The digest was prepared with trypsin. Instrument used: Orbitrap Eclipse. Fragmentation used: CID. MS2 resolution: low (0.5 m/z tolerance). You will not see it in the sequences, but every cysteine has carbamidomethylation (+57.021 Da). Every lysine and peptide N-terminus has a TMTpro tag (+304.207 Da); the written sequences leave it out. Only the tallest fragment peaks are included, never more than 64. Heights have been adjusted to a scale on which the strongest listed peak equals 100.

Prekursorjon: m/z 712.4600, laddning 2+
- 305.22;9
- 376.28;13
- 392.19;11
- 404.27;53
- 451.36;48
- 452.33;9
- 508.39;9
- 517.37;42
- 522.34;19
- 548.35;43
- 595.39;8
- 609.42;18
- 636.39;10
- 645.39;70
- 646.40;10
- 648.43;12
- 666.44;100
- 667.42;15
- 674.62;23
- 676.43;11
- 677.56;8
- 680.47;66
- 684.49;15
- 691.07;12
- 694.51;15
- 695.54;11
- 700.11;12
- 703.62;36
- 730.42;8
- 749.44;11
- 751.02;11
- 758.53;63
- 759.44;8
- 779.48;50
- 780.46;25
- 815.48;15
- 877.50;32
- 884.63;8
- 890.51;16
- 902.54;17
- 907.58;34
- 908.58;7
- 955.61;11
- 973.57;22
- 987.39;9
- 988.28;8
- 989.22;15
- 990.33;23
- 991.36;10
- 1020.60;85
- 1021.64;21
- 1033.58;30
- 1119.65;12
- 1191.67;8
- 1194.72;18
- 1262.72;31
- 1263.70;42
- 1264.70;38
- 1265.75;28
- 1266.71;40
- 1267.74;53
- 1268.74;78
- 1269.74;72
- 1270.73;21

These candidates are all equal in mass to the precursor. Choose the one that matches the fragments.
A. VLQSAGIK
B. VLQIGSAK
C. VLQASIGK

B fits best. b and y ions matched in the spectrum: 8 for A, 14 for B and 9 for C.

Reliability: 0.99
What each peak is: 451.36 -> y1 | 522.34 -> y2 | 609.42 -> y3 | 666.44 -> y4 | 779.48 -> y5 | 907.58 -> y6 | 1020.60 -> y7 | 404.27 -> b1 | 517.37 -> b2 | 645.39 -> b3 | 758.53 -> b4 | 815.48 -> b5 | 902.54 -> b6 | 973.57 -> b7 | 648.43 -> y4-H2O | 890.51 -> y6-NH3 | 884.63 -> b6-H2O | 955.61 -> b7-H2O | 376.28 -> a1 | 730.42 -> a4 | 703.62 -> prec-H2O^2 | 452.33 -> y1+i | 646.40 -> b3+i | 667.42 -> y4+i | 759.44 -> b4+i | 780.46 -> y5+i | 908.58 -> y6+i | 1021.64 -> y7+i